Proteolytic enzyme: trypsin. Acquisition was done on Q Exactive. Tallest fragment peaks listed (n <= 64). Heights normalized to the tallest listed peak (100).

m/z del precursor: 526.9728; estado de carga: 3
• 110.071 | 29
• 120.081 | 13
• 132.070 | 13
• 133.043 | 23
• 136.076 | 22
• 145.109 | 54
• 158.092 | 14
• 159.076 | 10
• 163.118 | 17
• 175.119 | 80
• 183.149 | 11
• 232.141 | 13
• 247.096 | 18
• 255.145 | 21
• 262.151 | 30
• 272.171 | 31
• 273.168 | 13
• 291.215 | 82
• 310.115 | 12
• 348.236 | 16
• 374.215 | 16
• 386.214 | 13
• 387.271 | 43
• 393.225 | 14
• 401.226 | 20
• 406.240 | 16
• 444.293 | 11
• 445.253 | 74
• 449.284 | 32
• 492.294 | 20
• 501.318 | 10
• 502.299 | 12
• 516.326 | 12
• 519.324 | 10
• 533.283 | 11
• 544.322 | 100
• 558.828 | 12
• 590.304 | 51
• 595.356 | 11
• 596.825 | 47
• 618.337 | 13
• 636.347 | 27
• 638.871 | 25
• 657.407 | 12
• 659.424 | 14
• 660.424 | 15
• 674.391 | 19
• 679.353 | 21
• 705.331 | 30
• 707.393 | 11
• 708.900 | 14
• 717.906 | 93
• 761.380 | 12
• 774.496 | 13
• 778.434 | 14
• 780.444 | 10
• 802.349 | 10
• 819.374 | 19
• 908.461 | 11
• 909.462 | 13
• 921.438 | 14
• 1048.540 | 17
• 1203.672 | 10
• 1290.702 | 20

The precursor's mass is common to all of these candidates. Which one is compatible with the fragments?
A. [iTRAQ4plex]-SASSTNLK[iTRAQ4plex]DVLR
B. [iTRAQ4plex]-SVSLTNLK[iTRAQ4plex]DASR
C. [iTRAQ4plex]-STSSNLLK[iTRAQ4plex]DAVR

Option A: [iTRAQ4plex]-SASSTNLK[iTRAQ4plex]DVLR.

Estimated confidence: 99%
Ion assignments:
145.109,intact tag
158.092,y1-NH3
175.119,y1
232.141,b1
387.271,y3
444.293,y6 2+
501.318,y7 2+
502.299,y4
595.356,y9 2+
596.825,b9 2+
638.871,y10 2+
674.391,y11 2+
774.496,y5